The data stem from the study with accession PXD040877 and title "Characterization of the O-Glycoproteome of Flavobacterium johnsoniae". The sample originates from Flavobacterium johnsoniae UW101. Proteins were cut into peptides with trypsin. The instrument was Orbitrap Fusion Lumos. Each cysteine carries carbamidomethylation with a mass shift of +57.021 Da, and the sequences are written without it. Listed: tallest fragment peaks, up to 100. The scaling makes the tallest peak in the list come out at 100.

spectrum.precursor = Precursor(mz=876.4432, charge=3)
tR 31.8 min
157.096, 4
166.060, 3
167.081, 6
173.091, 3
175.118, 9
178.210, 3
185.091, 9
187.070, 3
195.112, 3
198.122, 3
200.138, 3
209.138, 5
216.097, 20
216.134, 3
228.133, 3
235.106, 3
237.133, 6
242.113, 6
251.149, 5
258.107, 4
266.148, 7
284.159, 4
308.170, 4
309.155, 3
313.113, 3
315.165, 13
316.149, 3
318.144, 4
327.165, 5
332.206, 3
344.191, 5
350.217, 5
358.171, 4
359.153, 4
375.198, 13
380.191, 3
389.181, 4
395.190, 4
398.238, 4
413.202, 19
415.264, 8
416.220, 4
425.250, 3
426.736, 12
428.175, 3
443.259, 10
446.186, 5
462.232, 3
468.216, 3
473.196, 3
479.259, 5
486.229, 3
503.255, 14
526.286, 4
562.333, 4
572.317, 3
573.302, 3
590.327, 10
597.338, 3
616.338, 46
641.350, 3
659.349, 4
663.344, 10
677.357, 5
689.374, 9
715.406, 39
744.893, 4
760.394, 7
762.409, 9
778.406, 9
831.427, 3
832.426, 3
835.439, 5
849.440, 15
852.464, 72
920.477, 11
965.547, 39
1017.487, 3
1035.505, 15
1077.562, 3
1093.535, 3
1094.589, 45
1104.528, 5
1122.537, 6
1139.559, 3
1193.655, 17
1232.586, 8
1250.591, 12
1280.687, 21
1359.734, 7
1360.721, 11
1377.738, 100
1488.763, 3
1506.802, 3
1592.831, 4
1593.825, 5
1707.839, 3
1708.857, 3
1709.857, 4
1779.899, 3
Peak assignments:
1377.74	y12+
852.46	y7+
616.34	y5+
1094.59	y9+
715.41	y6+
965.55	y8+
1280.69	y11+
216.10	int SQ
413.20	int PSVE
1193.66	y10+
1035.51	b10+
849.44	b8+
503.26	y4+
315.17	int SQV
375.20	y3+
1250.59	b12+
426.74	y7++
920.48	b9+
1360.72	y12-NH3+
443.26	b4+
663.34	int PSVEIH
590.33	b5+
175.12	y1+
185.09	int PS
778.41	b7+
689.37	y12++
1232.59	b12-H2O+
415.26	a4+
266.15	int PSV-H2O
760.39	b7-H2O+
1359.73	y12-H2O+
237.13	int HV
167.08	int PS-H2O
1122.54	b11+
835.44	y7-NH3+
209.14	int HV-CO
1104.53	b11-H2O+
327.17	b3-NH3+
479.26	int VEIH
1593.83	y14+ iso1
344.19	b3+
677.36	b6+
350.22	int IHV
251.15	int IH
526.29	int PSVEI
258.11	int AAD
284.16	int PSV
1592.83	y14+
744.89	y13-NH3++
416.22	b8-H2O++
562.33	a5+
659.35	b6-H2O+
359.15	int TAAD
358.17	y3-NH3+
157.10	int PS-CO
398.24	int VLQG
1488.76	y13-NH3+
1077.56	y9-NH3+
380.19	int EIH
198.12	b2-H2O+
216.13	b2+
572.32	b5-H2O+
1017.49	b10-H2O+
187.07	int AD
425.25	b4-H2O+
462.23	int SQVF
428.18	int DSQP
832.43	b8-H2O+ iso1
831.43	b8-H2O+
200.14	int QV-CO
316.15	int SVE
173.09	int TA
597.34	y10++
228.13	int QV
486.23	y4-NH3+
235.11	int FS
573.30	b5-NH3+
Candidate: KSQVFSTAADSQPSVEIHVLQGE[Methyl]R 90%
Formula: C113H183N33O39
Calculated mass: 2626.3351 Da
Precursor mass error: -10.4 ppm
Explained intensity: 91%
Bond coverage: 21 of 23
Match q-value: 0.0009
Protein: Chaperone protein DnaK (dnaK, A5FGL1)
Location: 416-439
Organism: Flavobacterium johnsoniae